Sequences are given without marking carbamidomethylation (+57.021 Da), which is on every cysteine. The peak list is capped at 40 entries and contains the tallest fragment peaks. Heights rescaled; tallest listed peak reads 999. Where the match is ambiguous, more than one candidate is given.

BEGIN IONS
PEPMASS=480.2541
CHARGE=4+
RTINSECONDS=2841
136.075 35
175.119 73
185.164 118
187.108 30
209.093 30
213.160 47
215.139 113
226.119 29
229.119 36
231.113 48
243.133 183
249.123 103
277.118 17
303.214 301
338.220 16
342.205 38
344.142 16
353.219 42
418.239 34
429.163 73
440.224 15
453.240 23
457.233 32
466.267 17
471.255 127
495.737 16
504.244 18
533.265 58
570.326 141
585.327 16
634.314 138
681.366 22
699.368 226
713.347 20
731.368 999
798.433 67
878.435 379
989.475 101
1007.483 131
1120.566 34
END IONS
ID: NKIDVEVIEFPTDDKR, probability 99%
Modifications: none
Molecular formula: C84H136N22O29
Precursor mass error: +1.5 ppm
Intensity explained: 91%
Bonds covered: 12 of 15
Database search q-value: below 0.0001
Source protein: Carbamoyl phosphate synthase arginine-specific large chain, mitochondrial (SMACR_04331, A0A8S9A1H8)
Location: 1033-1048
Organism: Sordaria macrospora
Measured neutral mass: 1916.987 Da
Fragment matches:
175.119	y1
185.164	VI-28 internal
213.160	VI internal
215.139	IE-28 internal
226.119	b2-17
229.119	ID internal
243.133	IE internal
249.123	EF-28 internal
277.118	EF internal
303.214	y2
338.220	b3-18
344.142	DVE internal
418.239	y3
429.163	PTDD internal
453.240	b4-18
471.255	b4
504.244	y8(2+)
533.265	y4
570.326	b5
634.314	y5
681.366	b6-18
699.368	b6
731.368	y6
798.433	b7
878.435	y7
989.475	y8-18
1007.483	y8
1120.566	y9

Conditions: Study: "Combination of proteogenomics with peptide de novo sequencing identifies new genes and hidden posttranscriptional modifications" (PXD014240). The biological source of the sample is Sordaria macrospora. The sample: strain: R19027 (wild type); genotype: wild type; genome: PRJNA391581; material: mycelium; time: 7 days; medium: BMM liquid medium; method: trypsin digestion, pH 8. Digest: trypsin.